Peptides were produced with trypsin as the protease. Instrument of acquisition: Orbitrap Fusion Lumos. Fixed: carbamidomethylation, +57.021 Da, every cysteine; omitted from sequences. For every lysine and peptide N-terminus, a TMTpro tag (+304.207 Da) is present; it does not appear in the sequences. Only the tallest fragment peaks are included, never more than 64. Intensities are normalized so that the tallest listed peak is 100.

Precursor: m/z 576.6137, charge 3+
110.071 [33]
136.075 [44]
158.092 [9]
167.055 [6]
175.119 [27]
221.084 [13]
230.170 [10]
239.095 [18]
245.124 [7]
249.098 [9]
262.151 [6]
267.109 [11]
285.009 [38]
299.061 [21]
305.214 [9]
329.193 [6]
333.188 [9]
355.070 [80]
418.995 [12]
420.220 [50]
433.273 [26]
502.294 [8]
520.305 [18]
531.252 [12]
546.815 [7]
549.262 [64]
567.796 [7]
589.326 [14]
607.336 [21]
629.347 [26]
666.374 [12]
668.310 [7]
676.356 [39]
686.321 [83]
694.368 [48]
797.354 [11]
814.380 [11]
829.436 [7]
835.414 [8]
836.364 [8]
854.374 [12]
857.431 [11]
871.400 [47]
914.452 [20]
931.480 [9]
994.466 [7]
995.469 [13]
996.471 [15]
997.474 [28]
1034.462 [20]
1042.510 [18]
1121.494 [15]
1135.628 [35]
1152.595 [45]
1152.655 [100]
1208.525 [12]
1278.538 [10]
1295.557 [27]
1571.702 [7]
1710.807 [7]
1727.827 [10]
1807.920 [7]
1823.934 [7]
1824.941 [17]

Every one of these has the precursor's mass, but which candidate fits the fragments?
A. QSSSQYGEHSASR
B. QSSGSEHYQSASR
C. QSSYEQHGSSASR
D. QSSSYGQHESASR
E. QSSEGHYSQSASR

Selected: D, QSSSYGQHESASR. Ion types: b and y; matched: 14 for A, 10 for B, 10 for C, 19 for D and 10 for E.

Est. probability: 0.99
Fragment matches: Imm-H at 110.071 | Imm-Y at 136.075 | y1-NH3 at 158.092 | y1 at 175.119 | y2-NH3 at 245.124 | internal-HE-H2O at 249.098 | y2 at 262.151 | internal-HE at 267.109 | whole tag at 305.214 | y3 at 333.188 | y4 at 420.220 | b1 at 433.273 | b2-H2O at 502.294 | b2 at 520.305 | y5-H2O at 531.252 | y5 at 549.262 | b3-H2O at 589.326 | b3 at 607.336 | a4 at 666.374 | y6-H2O at 668.310 | b4-H2O at 676.356 | y6 at 686.321 | b4 at 694.368 | y7-NH3 at 797.354 | y7 at 814.380 | a5 at 829.436 | y8-NH3 at 854.374 | b5 at 857.431 | y8 at 871.400 | b6 at 914.452 | y9 at 1034.462 | b7 at 1042.510 | y10 at 1121.494 | y11 at 1208.525 | y12-NH3 at 1278.538 | y12 at 1295.557 | precursor at 1727.827